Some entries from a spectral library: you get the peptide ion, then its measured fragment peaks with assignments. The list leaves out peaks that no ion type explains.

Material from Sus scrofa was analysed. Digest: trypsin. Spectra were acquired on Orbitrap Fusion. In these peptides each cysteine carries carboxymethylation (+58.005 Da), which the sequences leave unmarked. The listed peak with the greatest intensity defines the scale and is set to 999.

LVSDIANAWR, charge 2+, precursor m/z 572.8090
175.119	37	y1
185.165	621	a2
187.108	13	int(VS)
203.066	10	int(SD)
213.160	202	b2
300.155	31	int(DIA)
300.193	24	b3
302.135	13	int(VSD)
316.150	33	int(SDI)
361.198	40	y2
387.186	12	int(SDIA)
397.209	21	b4-H2O
415.218	65	b4
432.235	29	y3
507.261	13	y9-H2O^2
546.278	116	y4
563.806	22	prec-H2O^2
600.290	10	y5-NH3
617.315	314	y5
730.398	215	y6
845.429	114	y7
914.446	17	y8-H2O
915.434	27	y8-NH3
932.454	999	y8
1031.522	55	y9
P(correct): 0.99

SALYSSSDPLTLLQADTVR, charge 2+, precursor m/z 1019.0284
272.161	314	b3
375.236	101	y3
435.225	107	b4
561.300	214	y5
689.361	217	y6
802.440	302	y7
811.352	157	b8
915.525	160	y8
1016.571	196	y9
1226.712	999	y11
1341.740	204	y12
1428.762	211	y13
1515.820	179	y14
1516.813	188	y14 isotope
1602.841	155	y15
1603.834	284	y15 isotope
P(correct): 0.99